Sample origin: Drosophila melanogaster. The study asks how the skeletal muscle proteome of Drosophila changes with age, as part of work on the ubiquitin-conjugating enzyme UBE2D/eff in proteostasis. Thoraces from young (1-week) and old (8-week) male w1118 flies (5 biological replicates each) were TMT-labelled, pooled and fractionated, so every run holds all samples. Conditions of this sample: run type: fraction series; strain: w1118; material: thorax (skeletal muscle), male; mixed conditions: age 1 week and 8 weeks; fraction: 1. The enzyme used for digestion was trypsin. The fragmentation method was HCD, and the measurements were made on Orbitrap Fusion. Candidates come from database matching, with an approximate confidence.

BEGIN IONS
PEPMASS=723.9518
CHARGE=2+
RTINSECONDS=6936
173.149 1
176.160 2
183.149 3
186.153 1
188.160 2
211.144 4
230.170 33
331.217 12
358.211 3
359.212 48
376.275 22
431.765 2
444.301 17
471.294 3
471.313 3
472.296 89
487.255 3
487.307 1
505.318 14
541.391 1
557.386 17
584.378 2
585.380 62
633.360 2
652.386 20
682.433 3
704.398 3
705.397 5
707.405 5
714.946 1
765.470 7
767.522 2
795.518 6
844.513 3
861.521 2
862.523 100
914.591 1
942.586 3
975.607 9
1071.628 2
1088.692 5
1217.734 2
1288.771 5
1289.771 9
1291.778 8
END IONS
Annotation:
* 183.149 = int. IP-28
* 211.144 = int. IP
* 230.170 = tag ion
* 331.217 = a1
* 358.211 = int. PLF
* 359.212 = b1
* 376.275 = y1
* 431.765 = y5(2+)
* 444.301 = a2
* 471.294 = int. IPLF
* 472.296 = b2
* 487.255 = int. PLFE
* 487.307 = y2-18
* 505.318 = y2
* 557.386 = a3
* 585.380 = b3
* 652.386 = y3
* 682.433 = b4
* 714.946 = precursor-18(2+)
* 765.470 = y4
* 767.522 = a5
* 795.518 = b5
* 844.513 = y5-18
* 862.523 = y5
* 914.591 = a6
* 942.586 = b6
* 975.607 = y6
* 1071.628 = b7
* 1088.692 = y7
Top candidate: (+229.16)-ELIPLFEK(+229.16) (confidence 99%)
Modified residues: a TMT 6/10/11-plex tag on the N-terminus and a TMT 6/10/11-plex tag on K8; Elemental formula: C64[13C]8H117N11[15N]2O17; Theoretical neutral mass: 1445.8899 Da; Precursor error: -0.6 ppm; Intensity explained: 90%; Cleavages seen: 7 of 7; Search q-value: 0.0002; Organism: Drosophila melanogaster; Observed mass: 1445.889 Da; Order not shown by the fragments: none